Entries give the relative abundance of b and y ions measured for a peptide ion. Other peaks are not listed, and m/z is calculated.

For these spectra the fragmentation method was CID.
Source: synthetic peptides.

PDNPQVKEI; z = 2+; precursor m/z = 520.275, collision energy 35
```
213.087;28 = b2
261.145;6 = y2
327.130;40 = b3
357.213;3 = y6 2+
389.239;54 = y3
390.206;8 = b7 2+
414.235;6 = y7 2+
424.183;2 = b4
454.727;100 = b8 2+
471.748;1 = y8 2+
488.308;18 = y4
552.241;11 = b5
616.366;5 = y5
651.310;59 = b6
713.419;60 = y6
779.405;27 = b7
827.462;37 = y7
908.447;8 = b8
942.489;8 = y8
```

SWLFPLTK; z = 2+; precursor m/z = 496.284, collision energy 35
```
147.113;1 = y1
248.160;1 = y2
274.119;62 = b2
359.729;1 = y6 2+
361.245;1 = y3
387.203;19 = b3
452.768;2 = y7 2+
458.297;10 = y4
534.271;4 = b4
605.366;41 = y5
631.324;1 = b5
718.450;100 = y6
744.408;1 = b6
845.456;1 = b7
904.529;1 = y7
```

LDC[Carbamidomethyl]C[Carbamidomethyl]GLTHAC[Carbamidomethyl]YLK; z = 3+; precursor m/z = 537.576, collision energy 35
```
212.134;1 = y3 2+
229.118;12 = b2
260.197;1 = y2
292.149;1 = y4 2+
389.149;5 = b3
396.197;3 = y6 2+
423.260;1 = y3
446.721;5 = y7 2+
479.199;2 = b8 2+
503.263;3 = y8 2+
514.718;1 = b9 2+
531.774;27 = y9 2+
549.180;1 = b4
583.291;2 = y4
594.733;1 = b10 2+
606.201;1 = b5
611.789;26 = y10 2+
654.328;4 = y5
676.265;3 = b11 2+
691.804;100 = y11 2+
719.285;1 = b6
749.318;64 = y12 2+
791.387;2 = y6
820.333;1 = b7
892.435;2 = y7
1005.519;1 = y8
1028.429;1 = b9
1062.540;1 = y9
1188.459;1 = b10
1351.523;1 = b11
```

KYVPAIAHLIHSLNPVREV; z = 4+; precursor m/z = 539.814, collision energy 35
```
196.121;1 = b3 2+
202.119;1 = y3 2+
244.647;1 = b4 2+
247.129;4 = y2
251.653;1 = y4 2+
280.166;1 = b5 2+
292.166;2 = b2
294.173;1 = b8 3+
300.179;32 = y5 2+
357.201;18 = y6 2+
369.562;1 = b10 3+
372.226;2 = b7 2+
388.556;1 = y10 3+
391.234;4 = b3
403.230;8 = y3
415.249;1 = b11 3+
426.251;4 = y11 3+
440.756;12 = b8 2+
457.259;4 = y8 2+
471.937;11 = y12 3+
481.954;48 = b13 3+
495.616;12 = y13 3+
497.298;13 = b9 2+
502.298;14 = y4
525.788;15 = y9 2+
533.311;1 = y14 3+
552.319;2 = b15 3+
553.840;7 = b10 2+
559.324;9 = b5
582.330;12 = y10 2+
585.342;5 = b16 3+
589.341;46 = y16 3+
599.351;100 = y5
622.363;25 = y17 3+
622.369;25 = b11 2+
638.872;11 = y11 2+
665.885;35 = b12 2+
672.408;13 = b6
680.390;5 = b18 3+
707.402;31 = y12 2+
713.394;96 = y6
722.427;26 = b13 2+
742.920;9 = y13 2+
743.445;21 = b7
779.449;26 = b14 2+
799.462;6 = y14 2+
826.478;6 = y7
834.981;4 = y15 2+
877.509;1 = b16 2+
880.504;1 = b8
883.507;45 = y16 2+
913.510;4 = y8
955.560;1 = b17 2+
993.588;1 = b9
1014.573;1 = y18 2+
1050.569;1 = y9
1106.672;1 = b10
1163.653;1 = y10
1243.731;1 = b11
1276.737;1 = y11
1413.796;1 = y12
```